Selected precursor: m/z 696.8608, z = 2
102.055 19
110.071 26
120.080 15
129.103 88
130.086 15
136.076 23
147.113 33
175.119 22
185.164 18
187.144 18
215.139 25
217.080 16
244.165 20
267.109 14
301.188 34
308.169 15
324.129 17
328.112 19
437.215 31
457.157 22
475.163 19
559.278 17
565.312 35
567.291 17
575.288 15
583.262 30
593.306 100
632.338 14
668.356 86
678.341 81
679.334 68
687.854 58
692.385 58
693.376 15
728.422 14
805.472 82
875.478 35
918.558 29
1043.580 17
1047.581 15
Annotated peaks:
147.113: y1 +K
692.385: y5
805.472: y6 +I
918.558: y7 +I
1047.581: y8 +E
632.338: y10(2+) +SE
217.080: b2 +ES
475.163: b4 +EE
129.103: y1-H2O
130.086: y1-NH3
328.112: b3-H2O
457.157: b4-H2O
102.055: a1
687.854: parent-H2O(2+)
120.080: Imm-F
Proposed peptides: {"ESEEIINQFRK": "99%"}
Calculated mass: 1391.7045 Da; Precursor error: +1.8 ppm; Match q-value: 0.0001; Source protein: Probable tRNA pseudouridine synthase D (truD, A0A8T4CK36); Position in protein: 13-23; Order not fixed by the main ion series: N7-R10

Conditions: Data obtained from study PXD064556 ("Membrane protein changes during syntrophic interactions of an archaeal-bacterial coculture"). The study's record names Nitratidesulfovibrio vulgaris str. Hildenborough and Methanococcus maripaludis S2. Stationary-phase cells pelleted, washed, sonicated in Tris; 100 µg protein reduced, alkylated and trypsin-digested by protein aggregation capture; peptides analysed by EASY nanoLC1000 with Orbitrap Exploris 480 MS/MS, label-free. Sample conditions: treatment: monoculture; material: whole cells; medium: CCMA medium, anaerobic, 37 °C; time: stationary phase. Protein digestion was performed with trypsin. For these measurements the instrument was Orbitrap Exploris 480 and fragmentation was done by HCD.